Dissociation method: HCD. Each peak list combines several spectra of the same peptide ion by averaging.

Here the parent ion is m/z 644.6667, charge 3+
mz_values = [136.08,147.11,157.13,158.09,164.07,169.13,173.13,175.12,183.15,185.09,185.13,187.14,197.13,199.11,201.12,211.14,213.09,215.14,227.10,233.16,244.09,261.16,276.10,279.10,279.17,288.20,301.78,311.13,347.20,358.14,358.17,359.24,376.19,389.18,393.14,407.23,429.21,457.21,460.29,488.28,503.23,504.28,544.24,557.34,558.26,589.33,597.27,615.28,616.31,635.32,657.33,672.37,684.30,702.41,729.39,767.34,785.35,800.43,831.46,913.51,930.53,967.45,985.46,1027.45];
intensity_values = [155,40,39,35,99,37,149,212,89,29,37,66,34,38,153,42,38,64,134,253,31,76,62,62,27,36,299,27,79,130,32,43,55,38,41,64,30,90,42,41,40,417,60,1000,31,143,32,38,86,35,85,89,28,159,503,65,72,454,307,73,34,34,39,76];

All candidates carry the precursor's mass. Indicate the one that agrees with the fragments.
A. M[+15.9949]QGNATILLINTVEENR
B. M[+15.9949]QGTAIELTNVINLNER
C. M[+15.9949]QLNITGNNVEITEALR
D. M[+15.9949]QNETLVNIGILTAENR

Answer: C
Ion types: b and y; matched: 3 for A, 3 for B, 12 for C and 2 for D.

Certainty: 0.99
Peaks accounted for: 158.09 [y1-NH3], 175.12 [y1], 276.10 [b2], 288.20 [y2], 359.24 [y3], 389.18 [b3], 407.23 [y7-H2O++], 457.21 [int(NNVE)], 488.28 [y4], 503.23 [b4], 589.33 [y5], 616.31 [b5], 702.41 [y6], 831.46 [y7], 930.53 [y8]